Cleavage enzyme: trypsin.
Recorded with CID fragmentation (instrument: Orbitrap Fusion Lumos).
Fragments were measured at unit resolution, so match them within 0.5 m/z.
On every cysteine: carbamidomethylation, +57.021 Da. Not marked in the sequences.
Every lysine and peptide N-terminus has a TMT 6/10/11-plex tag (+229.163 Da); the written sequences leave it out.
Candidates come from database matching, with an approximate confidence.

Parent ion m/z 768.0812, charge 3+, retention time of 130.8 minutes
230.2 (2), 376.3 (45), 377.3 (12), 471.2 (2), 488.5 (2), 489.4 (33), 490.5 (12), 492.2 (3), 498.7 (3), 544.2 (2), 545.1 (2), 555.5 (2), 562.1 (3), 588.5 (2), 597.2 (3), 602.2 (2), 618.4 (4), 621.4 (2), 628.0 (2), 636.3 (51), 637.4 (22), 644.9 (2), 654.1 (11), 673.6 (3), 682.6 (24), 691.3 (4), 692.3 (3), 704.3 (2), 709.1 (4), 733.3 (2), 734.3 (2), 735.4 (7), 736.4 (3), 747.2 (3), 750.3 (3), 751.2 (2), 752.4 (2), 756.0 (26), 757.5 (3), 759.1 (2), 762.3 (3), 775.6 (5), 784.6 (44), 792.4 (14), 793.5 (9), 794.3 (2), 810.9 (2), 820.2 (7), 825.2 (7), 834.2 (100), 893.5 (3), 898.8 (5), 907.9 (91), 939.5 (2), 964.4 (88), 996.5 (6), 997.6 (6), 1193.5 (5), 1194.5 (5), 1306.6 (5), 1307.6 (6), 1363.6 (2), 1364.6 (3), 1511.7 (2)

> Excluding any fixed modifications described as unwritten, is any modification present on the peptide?
No modification to report.

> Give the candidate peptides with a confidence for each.
- WQFASDGGDIGFGVFLK - secure, 99%

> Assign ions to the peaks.
376.3 -> y1, 489.4 -> y2, 636.3 -> y3, 735.4 -> y4, 792.4 -> y5, 939.5 -> y6, 996.5 -> y7, 555.5 -> y8++, 544.2 -> b2, 691.3 -> b3, 964.4 -> b6, 1193.5 -> b9, 597.2 -> b9++, 1306.6 -> b10, 654.1 -> b10++, 1363.6 -> b11, 682.6 -> b11++, 756.0 -> b12++, 784.6 -> b13++, 834.2 -> b14++, 907.9 -> b15++, 471.2 -> y2-H2O, 618.4 -> y3-H2O, 377.3 -> y1 M+1, 490.5 -> y2 M+1, 637.4 -> y3 M+1, 736.4 -> y4 M+1, 793.5 -> y5 M+1, 1194.5 -> b9 M+1

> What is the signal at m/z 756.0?
Ion: b12++. m/z: 756.0. Corresponds to the first 12 residues (WQFASDGGDIGF), charge 2+.

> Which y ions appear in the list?
y1, y2, y3, y4, y5, y6, y7 and y8.

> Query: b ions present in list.
b2, b3, b6, b9, b10, b11, b12, b13, b14 and b15.

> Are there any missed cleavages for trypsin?
None were missed.